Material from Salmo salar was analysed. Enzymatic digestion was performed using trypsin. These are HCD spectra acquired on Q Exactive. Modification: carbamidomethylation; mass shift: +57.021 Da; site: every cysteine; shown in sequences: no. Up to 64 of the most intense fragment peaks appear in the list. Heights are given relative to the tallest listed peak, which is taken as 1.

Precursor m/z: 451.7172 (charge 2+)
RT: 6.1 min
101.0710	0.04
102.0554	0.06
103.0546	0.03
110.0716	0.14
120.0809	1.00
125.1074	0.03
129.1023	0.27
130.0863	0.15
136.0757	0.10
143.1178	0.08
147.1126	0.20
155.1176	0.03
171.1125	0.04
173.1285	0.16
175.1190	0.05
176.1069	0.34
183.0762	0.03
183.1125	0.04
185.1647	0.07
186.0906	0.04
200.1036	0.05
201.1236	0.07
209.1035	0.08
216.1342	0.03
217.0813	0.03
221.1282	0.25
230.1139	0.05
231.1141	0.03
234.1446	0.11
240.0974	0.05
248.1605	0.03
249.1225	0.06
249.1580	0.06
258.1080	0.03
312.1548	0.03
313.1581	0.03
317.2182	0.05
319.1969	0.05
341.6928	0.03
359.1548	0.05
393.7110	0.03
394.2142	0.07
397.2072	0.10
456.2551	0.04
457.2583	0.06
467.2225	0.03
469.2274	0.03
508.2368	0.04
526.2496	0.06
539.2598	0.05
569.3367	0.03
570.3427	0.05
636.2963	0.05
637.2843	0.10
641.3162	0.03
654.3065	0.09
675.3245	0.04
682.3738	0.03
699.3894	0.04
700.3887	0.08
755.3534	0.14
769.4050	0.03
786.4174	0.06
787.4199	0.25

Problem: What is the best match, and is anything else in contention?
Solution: FTQEYSK
Confidence in the match: 0.99

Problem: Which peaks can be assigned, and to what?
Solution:
101.0710: immonium Q
102.0554: immonium E
120.0809: immonium F
129.1023: y1-H2O
130.0863: y1-NH3
136.0757: immonium Y
147.1126: y1
216.1342: y2-H2O
221.1282: a2
230.1139: internal-TQ
231.1141: b2-H2O
234.1446: y2
240.0974: internal-QE-H2O
249.1225: b2
258.1080: internal-QE
359.1548: internal-TQE
397.2072: y3
508.2368: y4-H2O
526.2496: y4
636.2963: y5-H2O
637.2843: y5-NH3
654.3065: y5
755.3534: y6